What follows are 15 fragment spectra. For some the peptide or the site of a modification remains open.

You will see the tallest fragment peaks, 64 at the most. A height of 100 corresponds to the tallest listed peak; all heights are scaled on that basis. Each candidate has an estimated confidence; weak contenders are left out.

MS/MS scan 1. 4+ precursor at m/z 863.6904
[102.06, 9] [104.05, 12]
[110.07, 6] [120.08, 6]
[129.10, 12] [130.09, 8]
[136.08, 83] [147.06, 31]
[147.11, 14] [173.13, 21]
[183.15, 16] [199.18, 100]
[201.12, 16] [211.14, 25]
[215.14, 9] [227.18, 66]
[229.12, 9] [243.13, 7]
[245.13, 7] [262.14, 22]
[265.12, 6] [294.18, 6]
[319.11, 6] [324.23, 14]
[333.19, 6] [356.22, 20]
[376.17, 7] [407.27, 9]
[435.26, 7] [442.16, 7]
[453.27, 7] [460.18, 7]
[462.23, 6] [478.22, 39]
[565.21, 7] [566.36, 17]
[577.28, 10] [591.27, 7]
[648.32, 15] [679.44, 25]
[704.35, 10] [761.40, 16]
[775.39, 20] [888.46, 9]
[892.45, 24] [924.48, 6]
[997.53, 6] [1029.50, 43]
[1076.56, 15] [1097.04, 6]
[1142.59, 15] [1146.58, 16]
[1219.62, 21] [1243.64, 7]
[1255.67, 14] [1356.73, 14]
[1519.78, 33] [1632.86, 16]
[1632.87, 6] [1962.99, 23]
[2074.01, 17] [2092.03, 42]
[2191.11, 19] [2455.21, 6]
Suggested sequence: LIEPLLSGC[+71.0371]YTVEDNTLYTLLHMLAVSEDK (0.90)
Ion assignments: y1 (147.11) | y2 (262.14) | y4 (478.22) | y5 (577.28) | y6 (648.32) | y7 (761.40) | y8 (892.45) | y9 (1029.50) | y10 (1142.59) | y11 (1255.67) | y12 (1356.73) | y13 (1519.78) | y14 (1632.86) | y16++ (924.48) | y17 (1962.99) | y18 (2092.03) | y19 (2191.11) | y20++ (1146.58) | y21 (2455.21) | b2 (227.18) | b3 (356.22) | b4 (453.27) | b5 (566.36) | b6 (679.44) | b9 (997.53) | y1-H2O (129.10) | y1-NH3 (130.09) | y18-H2O (2074.01) | b4-H2O (435.26) | b11-H2O (1243.64) | a2 (199.18) | int(LS-CO) (173.13) | int(PL-CO) (183.15) | int(LS) (201.12) | int(PL) (211.14) | int(TL) (215.14) | int(VE) (229.12) | int(IE) (243.13) | int(YT) (265.12) | int(SGC[+71.0371]) (319.11) | int(PLL) (324.23) | imm E (102.06) | imm M (104.05) | imm H (110.07) | imm Y (136.08)

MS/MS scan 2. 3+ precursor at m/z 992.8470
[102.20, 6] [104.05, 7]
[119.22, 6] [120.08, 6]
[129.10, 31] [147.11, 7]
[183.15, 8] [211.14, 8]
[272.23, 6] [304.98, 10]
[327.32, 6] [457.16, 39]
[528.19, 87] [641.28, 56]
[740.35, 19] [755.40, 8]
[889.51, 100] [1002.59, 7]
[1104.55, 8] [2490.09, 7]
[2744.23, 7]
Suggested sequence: [Gln->pyro-Glu]-QTEDAIVYSVKPLTDAEMLPLSQVFAK (0.90)
Formula: C135H214N30O43S
Theoretical neutral mass: 2975.5202 Da
Explained intensity: 85%
Ion assignments: y1 (147.11) | y8 (889.51) | y9 (1002.59) | b4 (457.16) | b5 (528.19) | b6 (641.28) | b7 (740.35) | y1-H2O (129.10) | int(PL-CO) (183.15) | int(PL) (211.14) | imm M (104.05) | imm F (120.08)

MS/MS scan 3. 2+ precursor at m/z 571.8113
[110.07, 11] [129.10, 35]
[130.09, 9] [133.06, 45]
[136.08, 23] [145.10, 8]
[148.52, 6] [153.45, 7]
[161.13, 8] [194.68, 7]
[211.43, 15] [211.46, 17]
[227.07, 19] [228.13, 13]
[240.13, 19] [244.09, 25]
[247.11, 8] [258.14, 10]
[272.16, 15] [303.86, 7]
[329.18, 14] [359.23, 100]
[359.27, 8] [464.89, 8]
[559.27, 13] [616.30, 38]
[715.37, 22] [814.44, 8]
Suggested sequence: GVTAVVGPNGSGK (0.90)
Formula: C48H83N15O17
Theoretical neutral mass: 1141.6091 Da
Explained intensity: 35%
Ion assignments: y6 (559.27) | y7 (616.30) | y8 (715.37) | y9 (814.44) | b3 (258.14) | b4 (329.18) | y1-NH3 (130.09) | b3-H2O (240.13) | a2 (129.10) | int(VTA) (272.16)

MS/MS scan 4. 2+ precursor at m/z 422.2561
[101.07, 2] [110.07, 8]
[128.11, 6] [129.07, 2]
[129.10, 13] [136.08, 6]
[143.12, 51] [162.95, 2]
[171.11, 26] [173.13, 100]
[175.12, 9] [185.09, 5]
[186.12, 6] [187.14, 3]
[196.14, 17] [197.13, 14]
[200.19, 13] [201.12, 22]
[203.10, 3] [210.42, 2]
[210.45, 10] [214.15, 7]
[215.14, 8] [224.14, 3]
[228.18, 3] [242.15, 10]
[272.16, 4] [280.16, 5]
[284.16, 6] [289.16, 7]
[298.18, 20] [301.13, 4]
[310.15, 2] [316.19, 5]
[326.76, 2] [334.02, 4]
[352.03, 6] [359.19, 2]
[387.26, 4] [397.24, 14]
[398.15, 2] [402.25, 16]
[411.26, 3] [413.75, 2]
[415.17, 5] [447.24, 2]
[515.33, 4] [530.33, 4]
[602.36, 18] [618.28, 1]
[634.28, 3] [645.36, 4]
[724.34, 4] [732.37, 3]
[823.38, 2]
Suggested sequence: QLSLLNR (0.90)
Formula: C36H66N12O11
Theoretical neutral mass: 842.4974 Da
Explained intensity: 15%
Ion assignments: y1 (175.12) | y2 (289.16) | y3 (402.25) | y4 (515.33) | y5 (602.36) | b2 (242.15) | b2-H2O (224.14) | a1 (101.07) | a2 (214.15)

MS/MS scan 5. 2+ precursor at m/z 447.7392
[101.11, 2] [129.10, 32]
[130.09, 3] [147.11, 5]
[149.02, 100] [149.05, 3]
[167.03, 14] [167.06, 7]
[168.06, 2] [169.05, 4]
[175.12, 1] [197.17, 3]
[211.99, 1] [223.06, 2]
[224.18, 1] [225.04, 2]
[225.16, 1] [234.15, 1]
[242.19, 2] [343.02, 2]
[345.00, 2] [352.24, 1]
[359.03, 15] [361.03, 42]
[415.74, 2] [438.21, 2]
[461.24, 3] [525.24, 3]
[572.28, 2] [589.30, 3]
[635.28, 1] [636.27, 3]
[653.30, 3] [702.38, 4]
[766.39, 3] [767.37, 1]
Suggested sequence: KLQSGM[Oxidation]SK (0.90)
Formula: C36H67N11O13S
Theoretical neutral mass: 893.4641 Da
Explained intensity: 27%
Ion assignments: y1 (147.11) | y2 (234.15) | y4 (438.21) | y5 (525.24) | y6 (653.30) | y7 (766.39) | b2 (242.19) | y1-H2O (129.10) | y1-NH3 (130.09) | y5-CH4SO (461.24) | y6-CH4SO (589.30) | y6-H2O (635.28) | y6-NH3 (636.27) | y7-CH4SO (702.38) | b2-H2O (224.18) | b2-NH3 (225.16) | b3-H2O (352.24) | a1 (101.11) | p-CH4SO++ (415.74)

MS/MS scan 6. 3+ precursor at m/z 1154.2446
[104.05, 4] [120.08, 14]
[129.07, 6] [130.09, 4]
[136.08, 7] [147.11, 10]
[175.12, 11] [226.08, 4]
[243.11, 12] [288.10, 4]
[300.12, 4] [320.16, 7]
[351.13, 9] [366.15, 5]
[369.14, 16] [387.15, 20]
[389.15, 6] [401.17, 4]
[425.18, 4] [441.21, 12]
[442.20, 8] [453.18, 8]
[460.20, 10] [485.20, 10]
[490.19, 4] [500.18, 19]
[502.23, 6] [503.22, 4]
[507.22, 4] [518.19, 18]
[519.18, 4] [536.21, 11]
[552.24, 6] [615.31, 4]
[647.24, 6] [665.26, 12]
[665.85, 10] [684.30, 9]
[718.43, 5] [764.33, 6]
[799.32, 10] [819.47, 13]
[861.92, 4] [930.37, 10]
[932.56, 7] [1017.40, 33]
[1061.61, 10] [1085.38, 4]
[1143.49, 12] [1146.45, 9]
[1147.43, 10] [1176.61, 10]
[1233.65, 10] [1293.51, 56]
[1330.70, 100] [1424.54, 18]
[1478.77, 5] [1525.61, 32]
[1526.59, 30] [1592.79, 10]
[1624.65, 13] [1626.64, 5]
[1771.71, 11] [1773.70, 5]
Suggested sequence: TSNQAILLGTNHFWEGVDFPGDELTTVMIVR (0.90)
Formula: C155H238N40O48S
Theoretical neutral mass: 3459.7133 Da
Explained intensity: 30%
Ion assignments: y1 (175.12) | y6 (718.43) | y7 (819.47) | y8 (932.56) | y9 (1061.61) | y10 (1176.61) | y11 (1233.65) | y12 (1330.70) | y12++ (665.85) | y14 (1592.79) | b5 (502.23) | b6 (615.31) | b5-NH3 (485.20) | imm M (104.05) | imm F (120.08)

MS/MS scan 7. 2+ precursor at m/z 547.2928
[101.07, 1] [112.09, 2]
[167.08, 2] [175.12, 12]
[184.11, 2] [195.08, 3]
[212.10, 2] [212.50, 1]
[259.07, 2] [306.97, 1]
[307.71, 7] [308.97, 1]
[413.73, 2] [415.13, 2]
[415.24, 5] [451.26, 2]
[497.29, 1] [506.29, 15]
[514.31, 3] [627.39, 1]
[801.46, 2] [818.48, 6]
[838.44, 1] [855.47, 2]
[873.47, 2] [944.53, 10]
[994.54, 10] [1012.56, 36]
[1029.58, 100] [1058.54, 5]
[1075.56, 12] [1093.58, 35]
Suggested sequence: QM[Oxidation]SSLVTRR (0.90)
Formula: C43H80N16O15S
Theoretical neutral mass: 1092.5710 Da
Explained intensity: 25%
Ion assignments: y1 (175.12) | y7 (818.48) | y3-NH3 (415.24) | y4-NH3 (514.31) | y5-NH3 (627.39) | y7-NH3 (801.46) | b2-CH4SO (212.10) | b2-NH3 (259.07) | b8-CH4SO (855.47) | a1 (101.07) | p (1093.58) | imm R-NH3 (112.09)

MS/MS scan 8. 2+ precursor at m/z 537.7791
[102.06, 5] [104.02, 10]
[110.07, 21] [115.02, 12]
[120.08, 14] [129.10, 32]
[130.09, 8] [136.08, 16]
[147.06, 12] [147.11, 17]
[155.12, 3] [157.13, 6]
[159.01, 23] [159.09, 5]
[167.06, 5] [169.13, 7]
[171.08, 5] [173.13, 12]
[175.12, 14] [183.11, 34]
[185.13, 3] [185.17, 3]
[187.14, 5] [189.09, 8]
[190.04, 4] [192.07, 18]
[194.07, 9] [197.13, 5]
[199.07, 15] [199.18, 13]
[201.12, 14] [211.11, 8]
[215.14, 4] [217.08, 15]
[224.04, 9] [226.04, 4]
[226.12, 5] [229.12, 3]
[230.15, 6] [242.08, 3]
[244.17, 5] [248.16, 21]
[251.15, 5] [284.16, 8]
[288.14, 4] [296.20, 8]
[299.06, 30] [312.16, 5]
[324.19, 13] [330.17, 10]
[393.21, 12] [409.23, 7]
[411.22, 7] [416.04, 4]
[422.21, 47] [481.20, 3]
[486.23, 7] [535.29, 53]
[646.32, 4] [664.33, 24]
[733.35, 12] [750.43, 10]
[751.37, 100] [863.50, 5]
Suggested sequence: [-17.0265]-QVISELC[+71.0371]TK (0.90)
Ion assignments: y1 (147.11) | y2 (248.16) | y3 (422.21) | y4 (535.29) | y5 (664.33) | y6 (751.37) | b2 (211.11) | b3 (324.19) | b4 (411.22) | y1-H2O (129.10) | y1-NH3 (130.09) | y2-H2O (230.15) | y5-H2O (646.32) | y6-H2O (733.35) | b4-H2O (393.21) | a2 (183.11) | a3 (296.20) | int(IS-CO) (173.13) | int(SE-CO) (189.09) | int(SE-H2O) (199.07) | int(IS) (201.12) | int(SE) (217.08) | int(LC[+71.0371]) (288.14) | int(ISE-H2O) (312.16) | int(ISE) (330.17) | imm E (102.06)

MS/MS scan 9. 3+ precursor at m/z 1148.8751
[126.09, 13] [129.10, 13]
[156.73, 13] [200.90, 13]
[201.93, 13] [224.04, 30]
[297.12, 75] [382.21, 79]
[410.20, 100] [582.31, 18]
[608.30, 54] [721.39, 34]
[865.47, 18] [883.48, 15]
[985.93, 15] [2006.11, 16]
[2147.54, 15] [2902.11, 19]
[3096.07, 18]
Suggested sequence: [-17.0265]-QNAIFTEGASHENIGRIEENLQC[+71.0371]DLPNSYK (0.60)
Ion assignments: y5 (608.30) | y6 (721.39) | b3 (297.12) | b4 (410.20) | y1-H2O (129.10) | a4 (382.21)

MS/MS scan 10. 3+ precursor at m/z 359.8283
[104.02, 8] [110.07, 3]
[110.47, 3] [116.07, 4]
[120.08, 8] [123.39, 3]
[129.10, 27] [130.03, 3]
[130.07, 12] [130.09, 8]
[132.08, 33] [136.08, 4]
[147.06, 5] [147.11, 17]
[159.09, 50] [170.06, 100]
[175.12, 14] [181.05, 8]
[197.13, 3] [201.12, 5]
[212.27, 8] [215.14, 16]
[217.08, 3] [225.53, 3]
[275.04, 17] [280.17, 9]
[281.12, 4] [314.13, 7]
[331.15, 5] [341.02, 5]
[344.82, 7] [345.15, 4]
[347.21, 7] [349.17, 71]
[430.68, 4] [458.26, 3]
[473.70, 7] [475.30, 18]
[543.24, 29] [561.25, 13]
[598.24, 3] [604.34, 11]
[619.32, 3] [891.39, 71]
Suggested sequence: WC[+71.0371]RPDC[+71.0371]R (0.90)
Ion assignments: y1 (175.12) | y2 (349.17) | y4 (561.25) | y4++ (281.12) | y6 (891.39) | y2-H2O (331.15) | y4-H2O (543.24) | imm W (159.09)

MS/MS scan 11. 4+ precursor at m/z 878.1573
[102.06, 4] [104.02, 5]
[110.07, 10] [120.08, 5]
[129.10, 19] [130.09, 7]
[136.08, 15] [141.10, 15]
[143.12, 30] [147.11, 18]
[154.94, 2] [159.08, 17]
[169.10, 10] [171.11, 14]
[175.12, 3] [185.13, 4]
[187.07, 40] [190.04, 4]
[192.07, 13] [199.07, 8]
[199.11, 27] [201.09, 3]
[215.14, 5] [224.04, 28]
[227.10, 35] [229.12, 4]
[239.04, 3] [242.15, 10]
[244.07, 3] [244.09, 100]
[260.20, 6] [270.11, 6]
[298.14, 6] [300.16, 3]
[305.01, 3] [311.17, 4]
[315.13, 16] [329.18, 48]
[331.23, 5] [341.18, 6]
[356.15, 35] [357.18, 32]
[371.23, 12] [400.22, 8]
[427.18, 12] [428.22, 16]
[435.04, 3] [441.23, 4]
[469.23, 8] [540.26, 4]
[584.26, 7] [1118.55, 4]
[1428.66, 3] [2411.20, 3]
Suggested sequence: DAGIAPEEIDYINAHGTSTYYNDKYETM[Oxidation]AIK (0.90)
Formula: C154H229N37O55S
Theoretical neutral mass: 3508.5980 Da
Explained intensity: 56%
Ion assignments: y1 (147.11) | y2 (260.20) | y3 (331.23) | y24++ (1428.66) | b2 (187.07) | b3 (244.09) | b4 (357.18) | y1-H2O (129.10) | y1-NH3 (130.09) | a2 (159.08) | a4 (329.18) | int(AGI) (242.15) | int(APE) (298.14) | int(PEE) (356.15) | int(APEE) (427.18) | int(PEEI) (469.23) | int(PEEID) (584.26) | imm E (102.06) | imm H (110.07) | imm Y (136.08)

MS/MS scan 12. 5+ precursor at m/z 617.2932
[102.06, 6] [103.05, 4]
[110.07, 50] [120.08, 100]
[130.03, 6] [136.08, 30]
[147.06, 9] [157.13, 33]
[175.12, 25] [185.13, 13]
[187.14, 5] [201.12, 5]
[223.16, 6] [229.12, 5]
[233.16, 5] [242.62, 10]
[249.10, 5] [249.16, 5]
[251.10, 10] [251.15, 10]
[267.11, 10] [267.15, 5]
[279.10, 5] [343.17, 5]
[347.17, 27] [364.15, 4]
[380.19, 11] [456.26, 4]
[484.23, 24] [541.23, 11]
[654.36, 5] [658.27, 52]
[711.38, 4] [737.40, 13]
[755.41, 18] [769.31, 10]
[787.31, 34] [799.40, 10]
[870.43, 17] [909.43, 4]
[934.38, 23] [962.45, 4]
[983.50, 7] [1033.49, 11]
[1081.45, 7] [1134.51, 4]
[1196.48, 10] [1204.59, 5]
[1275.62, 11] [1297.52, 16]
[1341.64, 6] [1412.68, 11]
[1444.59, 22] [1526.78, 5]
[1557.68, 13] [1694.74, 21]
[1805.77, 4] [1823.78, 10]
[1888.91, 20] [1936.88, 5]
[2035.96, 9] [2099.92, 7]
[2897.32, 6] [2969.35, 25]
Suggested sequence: LADRPTTLDYIEHLFTDFFEC[+71.0371]HGDR (0.90)
Ion assignments: y1 (175.12) | y3 (347.17) | y4 (484.23) | y4++ (242.62) | y5 (658.27) | y6 (787.31) | y7 (934.38) | y8 (1081.45) | y8++ (541.23) | y9 (1196.48) | y10 (1297.52) | y11 (1444.59) | y12 (1557.68) | y13 (1694.74) | y14 (1823.78) | y15 (1936.88) | y16 (2099.92) | y24 (2969.35) | b2 (185.13) | b4 (456.26) | b6 (654.36) | b7 (755.41) | y6-H2O (769.31) | y14-H2O (1805.77) | b7-H2O (737.40) | a2 (157.13) | int(LD-CO) (201.12) | int(HL-CO) (223.16) | int(LD) (229.12) | int(EH-H2O) (249.10) | int(DY-CO) (251.10) | int(HL) (251.15) | int(EH) (267.11) | int(DY) (279.10) | int(ADR) (343.17) | int(FTD) (364.15) | int(IEH) (380.19) | imm E (102.06) | imm H (110.07) | imm F (120.08) | imm Y (136.08)

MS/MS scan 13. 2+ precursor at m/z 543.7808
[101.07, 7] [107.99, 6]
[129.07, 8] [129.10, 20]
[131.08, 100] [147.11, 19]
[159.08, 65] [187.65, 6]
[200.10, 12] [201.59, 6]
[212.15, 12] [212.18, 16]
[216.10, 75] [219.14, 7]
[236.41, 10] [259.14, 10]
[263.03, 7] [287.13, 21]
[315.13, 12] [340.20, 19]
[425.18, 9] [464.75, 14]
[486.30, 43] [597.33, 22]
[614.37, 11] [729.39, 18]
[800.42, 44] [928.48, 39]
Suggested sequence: SAGAADQPNKK (0.99)
Formula: C44H75N15O17
Theoretical neutral mass: 1085.5465 Da
Explained intensity: 87%
Ion assignments: y1 (147.11) | y4 (486.30) | y5 (614.37) | y6 (729.39) | y7 (800.42) | y9 (928.48) | y9++ (464.75) | b2 (159.08) | b3 (216.10) | b4 (287.13) | y1-H2O (129.10) | y5-NH3 (597.33) | a2 (131.08) | a4 (259.14) | int(AG) (129.07) | int(AGA) (200.10) | int(ADQ) (315.13) | int(PNK) (340.20) | imm Q (101.07)

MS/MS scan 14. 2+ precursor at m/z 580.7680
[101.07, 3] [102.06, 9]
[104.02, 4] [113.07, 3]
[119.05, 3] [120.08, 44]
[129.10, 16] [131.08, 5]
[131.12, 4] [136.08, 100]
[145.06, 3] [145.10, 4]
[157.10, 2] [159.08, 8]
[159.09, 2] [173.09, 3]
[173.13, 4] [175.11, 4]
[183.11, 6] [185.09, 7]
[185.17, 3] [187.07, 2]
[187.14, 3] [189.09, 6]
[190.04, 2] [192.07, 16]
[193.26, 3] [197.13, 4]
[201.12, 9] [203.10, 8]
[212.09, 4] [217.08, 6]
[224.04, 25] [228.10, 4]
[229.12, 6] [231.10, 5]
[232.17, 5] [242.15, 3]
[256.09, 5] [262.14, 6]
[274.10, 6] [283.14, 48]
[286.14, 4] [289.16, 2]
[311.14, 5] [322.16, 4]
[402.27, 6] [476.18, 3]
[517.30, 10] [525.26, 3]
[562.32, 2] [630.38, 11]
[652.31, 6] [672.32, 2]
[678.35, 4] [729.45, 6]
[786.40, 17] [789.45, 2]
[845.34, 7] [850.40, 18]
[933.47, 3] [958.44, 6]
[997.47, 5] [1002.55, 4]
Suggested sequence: YFGDGM[Oxidation]VIDK (0.90)
Formula: C52H77N11O17S
Theoretical neutral mass: 1159.5220 Da
Explained intensity: 52%
Ion assignments: y2 (262.14) | y6 (678.35) | y8 (850.40) | y9 (997.47) | b2 (311.14) | y1-H2O (129.10) | y8-CH4SO (786.40) | y9-CH4SO (933.47) | a2 (283.14) | int(ID-CO) (201.12) | int(ID) (229.12) | imm F (120.08) | imm Y (136.08)

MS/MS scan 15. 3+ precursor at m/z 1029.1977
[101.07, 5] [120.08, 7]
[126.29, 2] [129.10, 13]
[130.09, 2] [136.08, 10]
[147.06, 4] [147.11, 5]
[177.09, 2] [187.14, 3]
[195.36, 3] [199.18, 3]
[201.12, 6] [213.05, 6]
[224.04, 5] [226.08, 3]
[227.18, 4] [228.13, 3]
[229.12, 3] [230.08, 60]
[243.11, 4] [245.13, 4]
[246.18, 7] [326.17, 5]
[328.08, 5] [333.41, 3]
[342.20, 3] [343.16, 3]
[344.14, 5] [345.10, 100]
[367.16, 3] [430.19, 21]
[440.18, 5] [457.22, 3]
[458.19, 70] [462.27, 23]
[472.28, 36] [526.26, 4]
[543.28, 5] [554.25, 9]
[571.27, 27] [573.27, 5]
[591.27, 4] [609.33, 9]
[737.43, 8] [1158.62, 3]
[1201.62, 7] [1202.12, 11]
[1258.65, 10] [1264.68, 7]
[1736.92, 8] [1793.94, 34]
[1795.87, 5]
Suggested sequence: NDDIIISSGYTIGPFEVEDALVKHPEVK (0.90)
Formula: C139H217N33O46
Theoretical neutral mass: 3084.5655 Da
Explained intensity: 83%
Ion assignments: y1 (147.11) | y2 (246.18) | y4 (472.28) | y5 (609.33) | y6 (737.43) | y11 (1264.68) | y15 (1736.92) | y16 (1793.94) | y22++ (1201.62) | b2 (230.08) | b3 (345.10) | b4 (458.19) | b5 (571.27) | y1-H2O (129.10) | y1-NH3 (130.09) | b2-NH3 (213.05) | b3-NH3 (328.08) | b4-H2O (440.18) | b5-NH3 (554.25) | a4 (430.19) | a5 (543.28) | int(II-CO) (199.18) | int(IS) (201.12) | int(II) (227.18) | int(DI) (229.12) | int(PF) (245.13) | int(PEV) (326.17) | int(DII) (342.20) | int(DDI) (344.14) | imm F (120.08) | imm Y (136.08) | y22++ 13C (1202.12)

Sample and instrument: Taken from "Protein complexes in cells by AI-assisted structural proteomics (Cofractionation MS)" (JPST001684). Biological source: Bacillus subtilis subsp. subtilis str. 168. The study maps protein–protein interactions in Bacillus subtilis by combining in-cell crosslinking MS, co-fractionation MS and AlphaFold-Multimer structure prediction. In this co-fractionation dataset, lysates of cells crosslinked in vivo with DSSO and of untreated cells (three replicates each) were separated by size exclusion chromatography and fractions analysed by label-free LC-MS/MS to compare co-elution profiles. Enzyme used for proteolysis: trypsin. Instrument: Q Exactive.